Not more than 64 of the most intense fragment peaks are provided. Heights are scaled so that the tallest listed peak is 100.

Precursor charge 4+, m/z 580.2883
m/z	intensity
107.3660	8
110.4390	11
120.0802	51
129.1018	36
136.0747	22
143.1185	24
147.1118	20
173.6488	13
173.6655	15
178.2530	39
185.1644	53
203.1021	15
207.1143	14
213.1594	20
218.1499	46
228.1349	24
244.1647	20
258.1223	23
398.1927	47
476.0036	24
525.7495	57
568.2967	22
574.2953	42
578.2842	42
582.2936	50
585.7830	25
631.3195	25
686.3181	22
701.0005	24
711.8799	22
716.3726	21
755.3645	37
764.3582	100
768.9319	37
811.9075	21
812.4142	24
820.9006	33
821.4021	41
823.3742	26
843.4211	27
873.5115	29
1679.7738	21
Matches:
- IRDDEGHLNLPPSFWHADAK (highly likely)
Chemical formula: C104H152N30O31
Bonds covered: 6 of 19
Precursor neutral mass: 2317.124 Da
Order not shown by the fragments: I1-G6, L8-N9, P11-D18
Peaks accounted for: 147.1118 -> y1 | 218.1499 -> y2 | 578.2842 -> y10²⁺ | 686.3181 -> b6 | 823.3742 -> b7 | 525.7495 -> b9²⁺ | 582.2936 -> b10²⁺ | 701.0005 -> b18³⁺ | 129.1018 -> y1-H2O | 120.0802 -> imm F

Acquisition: For digestion, trypsin was used. MS/MS fragmentation: HCD.